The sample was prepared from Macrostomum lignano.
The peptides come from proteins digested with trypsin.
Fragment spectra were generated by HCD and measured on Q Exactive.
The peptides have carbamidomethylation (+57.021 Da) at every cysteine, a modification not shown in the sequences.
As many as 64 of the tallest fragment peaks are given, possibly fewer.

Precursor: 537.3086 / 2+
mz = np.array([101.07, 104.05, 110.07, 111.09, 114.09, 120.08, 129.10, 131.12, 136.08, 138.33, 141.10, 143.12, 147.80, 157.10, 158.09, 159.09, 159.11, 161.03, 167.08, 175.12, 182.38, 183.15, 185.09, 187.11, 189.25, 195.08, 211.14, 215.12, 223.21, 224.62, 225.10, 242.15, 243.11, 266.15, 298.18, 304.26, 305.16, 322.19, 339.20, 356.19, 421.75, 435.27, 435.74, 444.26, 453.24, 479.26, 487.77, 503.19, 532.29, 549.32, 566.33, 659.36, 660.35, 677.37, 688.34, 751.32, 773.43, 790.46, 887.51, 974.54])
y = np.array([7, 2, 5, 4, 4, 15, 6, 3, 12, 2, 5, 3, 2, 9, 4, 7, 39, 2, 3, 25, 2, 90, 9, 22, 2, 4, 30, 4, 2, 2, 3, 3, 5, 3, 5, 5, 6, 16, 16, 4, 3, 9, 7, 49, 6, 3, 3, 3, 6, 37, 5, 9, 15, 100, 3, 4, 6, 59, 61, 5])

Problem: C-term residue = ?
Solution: That is arginine (R).

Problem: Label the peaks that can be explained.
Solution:
101.07 Imm-Q
120.08 Imm-F
157.10 internal SP-CO
158.09 y1-NH3
159.11 a2
167.08 internal SP-H2O
175.12 y1
183.15 internal PL-CO
185.09 internal SP
187.11 b2
211.14 internal PL
242.15 internal LQ
243.11 internal QN
266.15 b3-H2O
298.18 internal SPL
305.16 y2-NH3
322.19 y2
339.20 internal PLQ
356.19 internal LQN
435.27 y3
435.74 y7-NH3 2+
444.26 y7 2+
453.24 internal PLQN
479.26 y8-NH3 2+
487.77 y8 2+
532.29 y4-NH3
549.32 y4
566.33 internal PLQNL
660.35 y5-NH3
677.37 y5
773.43 y6-NH3
790.46 y6
887.51 y7
974.54 y8

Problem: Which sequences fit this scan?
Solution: VSPLQNLFR
Probability correct: 99%
Runners-up: -